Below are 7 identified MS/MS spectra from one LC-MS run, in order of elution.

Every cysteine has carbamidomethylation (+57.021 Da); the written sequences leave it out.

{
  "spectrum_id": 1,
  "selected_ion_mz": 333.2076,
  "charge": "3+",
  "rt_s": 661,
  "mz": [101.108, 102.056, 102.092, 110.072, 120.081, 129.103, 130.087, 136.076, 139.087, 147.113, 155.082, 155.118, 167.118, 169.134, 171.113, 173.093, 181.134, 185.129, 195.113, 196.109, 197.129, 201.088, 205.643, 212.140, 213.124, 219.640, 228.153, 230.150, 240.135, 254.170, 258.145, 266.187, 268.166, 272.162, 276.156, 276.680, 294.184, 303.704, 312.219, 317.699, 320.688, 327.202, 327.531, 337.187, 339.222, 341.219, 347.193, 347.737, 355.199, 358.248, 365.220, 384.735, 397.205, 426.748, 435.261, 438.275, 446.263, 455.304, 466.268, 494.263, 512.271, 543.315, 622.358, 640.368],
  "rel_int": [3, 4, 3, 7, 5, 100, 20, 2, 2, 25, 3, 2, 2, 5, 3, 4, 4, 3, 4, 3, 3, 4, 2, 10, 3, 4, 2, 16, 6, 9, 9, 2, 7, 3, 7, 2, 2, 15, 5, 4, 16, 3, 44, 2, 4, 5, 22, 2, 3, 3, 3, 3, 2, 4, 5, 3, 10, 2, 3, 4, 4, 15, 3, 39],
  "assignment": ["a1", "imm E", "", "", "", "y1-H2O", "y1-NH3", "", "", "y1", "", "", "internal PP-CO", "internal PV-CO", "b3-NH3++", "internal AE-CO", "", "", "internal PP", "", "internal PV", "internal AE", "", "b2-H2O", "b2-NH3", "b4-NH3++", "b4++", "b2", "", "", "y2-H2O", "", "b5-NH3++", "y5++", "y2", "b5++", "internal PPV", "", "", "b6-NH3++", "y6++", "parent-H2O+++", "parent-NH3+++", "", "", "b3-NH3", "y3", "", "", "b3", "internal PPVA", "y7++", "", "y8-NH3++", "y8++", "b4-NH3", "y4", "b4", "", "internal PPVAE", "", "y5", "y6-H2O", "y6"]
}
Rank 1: KTKPPVAEK - near certain, 99%
Molecular formula: C45H80N12O13; Error: +4.2 ppm; Protein: NHS-like protein 2 (NHSL2, Q5HYW2)

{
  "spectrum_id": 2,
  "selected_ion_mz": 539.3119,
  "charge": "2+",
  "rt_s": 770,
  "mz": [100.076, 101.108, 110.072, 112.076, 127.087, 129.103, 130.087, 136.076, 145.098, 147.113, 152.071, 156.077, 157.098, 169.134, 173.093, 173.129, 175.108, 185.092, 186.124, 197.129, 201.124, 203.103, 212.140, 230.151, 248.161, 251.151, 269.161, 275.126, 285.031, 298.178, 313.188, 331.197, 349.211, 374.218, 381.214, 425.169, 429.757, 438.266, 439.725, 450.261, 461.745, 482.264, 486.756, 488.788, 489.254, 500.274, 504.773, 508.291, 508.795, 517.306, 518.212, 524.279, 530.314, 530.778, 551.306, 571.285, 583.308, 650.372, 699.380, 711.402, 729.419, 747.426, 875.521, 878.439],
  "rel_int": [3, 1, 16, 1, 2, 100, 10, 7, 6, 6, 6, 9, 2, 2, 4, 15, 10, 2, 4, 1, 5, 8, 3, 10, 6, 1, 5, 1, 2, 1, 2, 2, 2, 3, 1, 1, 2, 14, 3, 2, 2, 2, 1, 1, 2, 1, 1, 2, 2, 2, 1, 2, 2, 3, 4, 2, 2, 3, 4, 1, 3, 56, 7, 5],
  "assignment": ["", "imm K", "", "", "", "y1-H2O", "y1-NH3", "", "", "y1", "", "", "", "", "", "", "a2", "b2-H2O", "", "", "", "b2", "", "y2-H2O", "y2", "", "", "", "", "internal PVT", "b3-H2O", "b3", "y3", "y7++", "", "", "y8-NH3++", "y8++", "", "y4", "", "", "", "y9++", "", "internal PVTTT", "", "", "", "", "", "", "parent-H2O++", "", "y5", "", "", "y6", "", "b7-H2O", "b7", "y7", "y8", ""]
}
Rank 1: TTKPVTTTTK - near certain, 99%
Molecular formula: C46H84N12O17; Error: +1.4 ppm; Protein: Collagen alpha-3(VI) chain (COL6A3, P12111)

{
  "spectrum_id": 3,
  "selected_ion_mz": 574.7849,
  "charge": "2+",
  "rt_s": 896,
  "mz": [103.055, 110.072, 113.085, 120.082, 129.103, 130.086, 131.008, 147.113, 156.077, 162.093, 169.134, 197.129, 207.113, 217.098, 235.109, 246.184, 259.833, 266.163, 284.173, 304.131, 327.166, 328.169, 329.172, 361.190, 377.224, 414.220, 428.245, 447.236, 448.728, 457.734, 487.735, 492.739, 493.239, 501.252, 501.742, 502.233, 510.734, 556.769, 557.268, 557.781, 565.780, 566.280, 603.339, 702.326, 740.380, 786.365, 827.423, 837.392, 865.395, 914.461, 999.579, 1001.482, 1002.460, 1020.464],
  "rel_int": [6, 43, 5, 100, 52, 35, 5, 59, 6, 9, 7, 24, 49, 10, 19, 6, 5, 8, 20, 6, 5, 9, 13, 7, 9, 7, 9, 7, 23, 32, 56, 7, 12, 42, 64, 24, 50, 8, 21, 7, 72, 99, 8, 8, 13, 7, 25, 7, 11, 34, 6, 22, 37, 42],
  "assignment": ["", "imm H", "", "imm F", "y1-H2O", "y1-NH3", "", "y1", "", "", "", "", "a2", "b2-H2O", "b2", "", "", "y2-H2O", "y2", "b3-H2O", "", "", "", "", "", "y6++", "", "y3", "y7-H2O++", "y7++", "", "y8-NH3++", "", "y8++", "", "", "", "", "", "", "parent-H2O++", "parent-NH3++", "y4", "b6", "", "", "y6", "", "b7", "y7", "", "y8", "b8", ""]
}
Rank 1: FSSSHRYHK - near certain, 99%
Molecular formula: C51H73N17O14; Error: +2.6 ppm; Protein: Protein transport protein Sec31A (SEC31A, O94979)

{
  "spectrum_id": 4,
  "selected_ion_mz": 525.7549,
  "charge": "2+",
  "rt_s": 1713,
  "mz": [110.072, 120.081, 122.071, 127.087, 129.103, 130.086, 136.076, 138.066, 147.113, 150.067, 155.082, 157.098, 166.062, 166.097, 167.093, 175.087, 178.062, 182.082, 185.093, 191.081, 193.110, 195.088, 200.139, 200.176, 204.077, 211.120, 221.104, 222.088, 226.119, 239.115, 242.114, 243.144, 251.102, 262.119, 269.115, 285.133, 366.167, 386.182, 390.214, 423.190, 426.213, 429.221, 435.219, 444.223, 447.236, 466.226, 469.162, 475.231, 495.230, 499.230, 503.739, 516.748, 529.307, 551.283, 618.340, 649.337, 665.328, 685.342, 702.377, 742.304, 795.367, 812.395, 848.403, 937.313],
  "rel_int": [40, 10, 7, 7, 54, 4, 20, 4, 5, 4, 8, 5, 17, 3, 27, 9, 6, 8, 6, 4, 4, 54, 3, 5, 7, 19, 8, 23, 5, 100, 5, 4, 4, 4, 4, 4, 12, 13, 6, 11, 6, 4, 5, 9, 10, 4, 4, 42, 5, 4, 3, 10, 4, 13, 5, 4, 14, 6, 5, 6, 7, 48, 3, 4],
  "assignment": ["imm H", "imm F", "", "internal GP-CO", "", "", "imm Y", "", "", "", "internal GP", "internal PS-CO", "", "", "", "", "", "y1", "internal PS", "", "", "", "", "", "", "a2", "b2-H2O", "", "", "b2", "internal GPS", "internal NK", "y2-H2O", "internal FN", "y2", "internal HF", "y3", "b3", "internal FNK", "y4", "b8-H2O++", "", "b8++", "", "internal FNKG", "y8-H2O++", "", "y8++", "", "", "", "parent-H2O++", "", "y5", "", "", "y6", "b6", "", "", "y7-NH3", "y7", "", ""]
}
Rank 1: THFNKGPSY - near certain, 99%
Molecular formula: C48H67N13O14; Error: +2.1 ppm; Protein: Calponin-3 (CNN3, Q15417)

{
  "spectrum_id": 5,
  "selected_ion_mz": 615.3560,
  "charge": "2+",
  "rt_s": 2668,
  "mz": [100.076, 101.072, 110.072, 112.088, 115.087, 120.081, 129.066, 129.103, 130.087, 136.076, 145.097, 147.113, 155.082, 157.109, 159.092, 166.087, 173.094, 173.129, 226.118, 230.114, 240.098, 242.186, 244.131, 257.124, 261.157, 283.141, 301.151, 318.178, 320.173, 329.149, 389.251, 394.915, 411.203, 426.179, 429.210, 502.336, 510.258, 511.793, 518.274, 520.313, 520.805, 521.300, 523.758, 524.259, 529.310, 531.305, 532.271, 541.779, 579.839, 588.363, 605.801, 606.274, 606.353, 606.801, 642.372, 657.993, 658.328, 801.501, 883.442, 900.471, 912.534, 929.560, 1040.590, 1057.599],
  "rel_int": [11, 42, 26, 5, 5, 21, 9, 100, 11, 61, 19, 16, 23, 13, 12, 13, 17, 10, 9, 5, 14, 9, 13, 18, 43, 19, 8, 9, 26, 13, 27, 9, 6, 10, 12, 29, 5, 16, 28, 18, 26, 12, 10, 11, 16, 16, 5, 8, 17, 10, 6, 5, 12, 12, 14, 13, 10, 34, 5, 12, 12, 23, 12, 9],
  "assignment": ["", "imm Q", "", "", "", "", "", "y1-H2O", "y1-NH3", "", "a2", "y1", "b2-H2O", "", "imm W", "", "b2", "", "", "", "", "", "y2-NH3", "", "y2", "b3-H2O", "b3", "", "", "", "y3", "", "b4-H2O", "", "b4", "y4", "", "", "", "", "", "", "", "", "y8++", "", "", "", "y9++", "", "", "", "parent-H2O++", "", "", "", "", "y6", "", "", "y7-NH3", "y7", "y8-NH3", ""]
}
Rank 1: ATQQWILKNK - near certain, 99%
Molecular formula: C56H92N16O15; Error: +3.8 ppm; Protein: Putative uncharacterized protein encoded by LINC01546 (LINC01546, A6NGU7)

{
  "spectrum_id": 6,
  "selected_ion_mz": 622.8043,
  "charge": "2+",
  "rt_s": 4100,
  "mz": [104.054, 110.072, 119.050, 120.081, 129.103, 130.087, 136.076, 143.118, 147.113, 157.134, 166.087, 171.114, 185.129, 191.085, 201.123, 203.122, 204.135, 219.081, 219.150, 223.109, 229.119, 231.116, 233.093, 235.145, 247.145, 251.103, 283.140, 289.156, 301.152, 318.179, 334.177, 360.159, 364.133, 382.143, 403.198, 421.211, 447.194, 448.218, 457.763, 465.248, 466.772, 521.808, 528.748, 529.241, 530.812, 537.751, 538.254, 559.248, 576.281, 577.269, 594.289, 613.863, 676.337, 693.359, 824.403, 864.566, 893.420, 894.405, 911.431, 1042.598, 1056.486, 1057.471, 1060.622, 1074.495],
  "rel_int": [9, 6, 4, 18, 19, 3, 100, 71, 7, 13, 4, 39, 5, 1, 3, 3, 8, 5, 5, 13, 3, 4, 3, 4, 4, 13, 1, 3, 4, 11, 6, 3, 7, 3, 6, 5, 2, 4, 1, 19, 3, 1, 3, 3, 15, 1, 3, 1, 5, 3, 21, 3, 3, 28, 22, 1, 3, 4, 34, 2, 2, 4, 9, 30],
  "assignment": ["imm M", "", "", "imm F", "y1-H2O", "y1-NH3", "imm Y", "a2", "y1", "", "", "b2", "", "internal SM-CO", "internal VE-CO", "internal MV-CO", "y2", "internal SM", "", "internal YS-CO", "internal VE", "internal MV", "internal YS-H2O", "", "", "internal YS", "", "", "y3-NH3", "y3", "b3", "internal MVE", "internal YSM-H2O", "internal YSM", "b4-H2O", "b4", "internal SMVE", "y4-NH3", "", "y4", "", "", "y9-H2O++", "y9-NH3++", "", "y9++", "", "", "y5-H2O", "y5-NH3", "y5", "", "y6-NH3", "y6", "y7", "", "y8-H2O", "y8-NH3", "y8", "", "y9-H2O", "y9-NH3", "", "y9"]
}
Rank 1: AVYSMVEFNGK - near certain, 99%
Molecular formula: C56H85N13O17S; Error: +2.7 ppm; Protein: DNA damage-binding protein 1 (DDB1, Q16531)

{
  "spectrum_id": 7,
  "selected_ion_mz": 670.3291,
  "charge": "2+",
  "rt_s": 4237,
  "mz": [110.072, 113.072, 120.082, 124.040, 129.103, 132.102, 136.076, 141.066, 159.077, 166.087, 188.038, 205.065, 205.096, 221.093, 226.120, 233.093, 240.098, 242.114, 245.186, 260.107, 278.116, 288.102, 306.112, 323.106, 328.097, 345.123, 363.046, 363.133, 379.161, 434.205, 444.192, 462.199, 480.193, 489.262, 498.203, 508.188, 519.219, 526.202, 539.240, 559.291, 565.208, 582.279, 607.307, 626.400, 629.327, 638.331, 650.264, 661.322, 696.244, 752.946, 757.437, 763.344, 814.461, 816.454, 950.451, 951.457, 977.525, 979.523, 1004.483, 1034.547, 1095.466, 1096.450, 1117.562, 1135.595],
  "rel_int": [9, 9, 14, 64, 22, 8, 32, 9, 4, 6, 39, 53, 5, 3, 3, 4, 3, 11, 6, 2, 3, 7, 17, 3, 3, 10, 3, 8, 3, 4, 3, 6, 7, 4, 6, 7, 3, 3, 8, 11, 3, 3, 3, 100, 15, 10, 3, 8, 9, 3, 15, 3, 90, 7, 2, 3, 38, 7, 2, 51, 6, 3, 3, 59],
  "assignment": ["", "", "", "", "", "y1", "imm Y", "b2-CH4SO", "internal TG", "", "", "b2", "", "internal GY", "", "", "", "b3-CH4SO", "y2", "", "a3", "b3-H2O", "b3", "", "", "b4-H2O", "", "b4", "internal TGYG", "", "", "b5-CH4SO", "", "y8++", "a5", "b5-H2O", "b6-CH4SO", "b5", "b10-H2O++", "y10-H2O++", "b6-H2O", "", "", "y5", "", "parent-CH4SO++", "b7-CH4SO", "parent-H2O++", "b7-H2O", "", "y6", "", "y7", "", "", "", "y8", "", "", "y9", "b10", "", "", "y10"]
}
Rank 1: GM[Oxidation]TGYGMPRQIL - near certain, 99%
Molecular formula: C57H94N16O17S2; Error: +0.9 ppm; Protein: Transgelin-2 (TAGLN2, P37802)

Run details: Source species: Homo sapiens. Conditions of this sample: material: cells; extract: HLA class I bound peptides (immunoprecipitation); method: Q Exactive. Acquired with HCD fragmentation.